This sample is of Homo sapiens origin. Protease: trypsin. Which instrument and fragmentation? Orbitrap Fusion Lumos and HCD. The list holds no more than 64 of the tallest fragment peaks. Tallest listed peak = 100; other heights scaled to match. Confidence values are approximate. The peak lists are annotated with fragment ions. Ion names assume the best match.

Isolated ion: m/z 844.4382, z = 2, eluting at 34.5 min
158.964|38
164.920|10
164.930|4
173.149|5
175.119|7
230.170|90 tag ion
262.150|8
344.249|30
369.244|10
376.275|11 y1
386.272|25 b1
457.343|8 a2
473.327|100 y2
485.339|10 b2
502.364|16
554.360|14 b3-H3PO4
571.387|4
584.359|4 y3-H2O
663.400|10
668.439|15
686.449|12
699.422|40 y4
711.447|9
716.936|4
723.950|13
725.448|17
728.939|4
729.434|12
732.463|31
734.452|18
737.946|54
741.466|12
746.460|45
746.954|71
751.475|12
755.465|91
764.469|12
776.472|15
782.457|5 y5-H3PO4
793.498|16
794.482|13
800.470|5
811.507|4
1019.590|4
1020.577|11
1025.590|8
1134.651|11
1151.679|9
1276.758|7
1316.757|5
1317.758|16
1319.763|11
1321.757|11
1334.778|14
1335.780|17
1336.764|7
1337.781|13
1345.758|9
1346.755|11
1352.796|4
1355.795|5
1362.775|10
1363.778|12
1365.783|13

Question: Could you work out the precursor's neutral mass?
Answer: 1686.862 Da [(m/z − 1.00728) × 2].

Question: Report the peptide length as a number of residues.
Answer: The peptide is 9 residues long.

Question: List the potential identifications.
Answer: (+229.16)-RVS(+79.97)RT(+79.97)PEPK(+229.16)
P(correct): 99%

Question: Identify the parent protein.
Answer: Serine/arginine repetitive matrix protein 1 (SRRM1, Q8IYB3), residues 723 to 731.

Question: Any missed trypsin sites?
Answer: Missed cleavages: 2; C-terminal to R1 and R4.

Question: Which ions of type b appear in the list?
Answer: b1 and b2.